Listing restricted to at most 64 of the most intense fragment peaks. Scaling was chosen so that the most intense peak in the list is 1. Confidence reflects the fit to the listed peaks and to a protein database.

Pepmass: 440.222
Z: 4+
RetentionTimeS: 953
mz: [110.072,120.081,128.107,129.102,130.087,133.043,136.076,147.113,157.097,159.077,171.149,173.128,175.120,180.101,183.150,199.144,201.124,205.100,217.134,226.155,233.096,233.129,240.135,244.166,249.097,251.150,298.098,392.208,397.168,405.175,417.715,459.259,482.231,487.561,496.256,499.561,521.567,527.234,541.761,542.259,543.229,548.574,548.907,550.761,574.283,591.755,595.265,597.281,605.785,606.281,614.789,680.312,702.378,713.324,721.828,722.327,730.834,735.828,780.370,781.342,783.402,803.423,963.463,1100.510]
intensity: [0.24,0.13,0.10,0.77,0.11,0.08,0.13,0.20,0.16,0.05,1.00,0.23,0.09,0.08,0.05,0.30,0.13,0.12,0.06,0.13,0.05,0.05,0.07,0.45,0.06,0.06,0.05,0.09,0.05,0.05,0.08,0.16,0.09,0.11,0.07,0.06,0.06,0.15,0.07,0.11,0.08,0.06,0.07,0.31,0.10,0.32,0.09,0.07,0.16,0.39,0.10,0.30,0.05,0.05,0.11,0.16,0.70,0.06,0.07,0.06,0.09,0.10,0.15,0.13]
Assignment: VVVTMQHC(cam)TKDNTPK, 99%
Chemical formula: C73H124N22O24S2
Calculated mass: 1756.8600 Da
Bonds covered: 12 of 14
Stretches of unproven order: N12-T13
Labelled peaks: 110.072 (Imm-H), 129.102 (y1-H2O+), 130.087 (y1-NH3+), 133.043 (Imm-C(cam)), 147.113 (y1+), 171.149 (a2+), 173.128 (internal VT-CO), 199.144 (b2+), 201.124 (internal VT), 205.100 (internal TM-CO), 226.155 (y2-H2O+), 233.096 (internal TM), 244.166 (y2+), 298.098 (internal HC(cam)), 397.168 (internal MQH), 459.259 (y4+), 482.231 (y8++), 487.561 (y12+++), 541.761 (y9-H2O++), 550.761 (y9++), 574.283 (y5+), 605.785 (y10-H2O++), 606.281 (y10-NH3++), 614.789 (y10++), 680.312 (y11++), 702.378 (y6+), 721.828 (y12-H2O++), 722.327 (y12-NH3++), 730.834 (y12++), 780.370 (y13++), 803.423 (y7+), 963.463 (y8+), 1100.510 (y9+)

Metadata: Recorded for this sample: run type: standard. Fragmented by HCD. Source: synthetic peptides.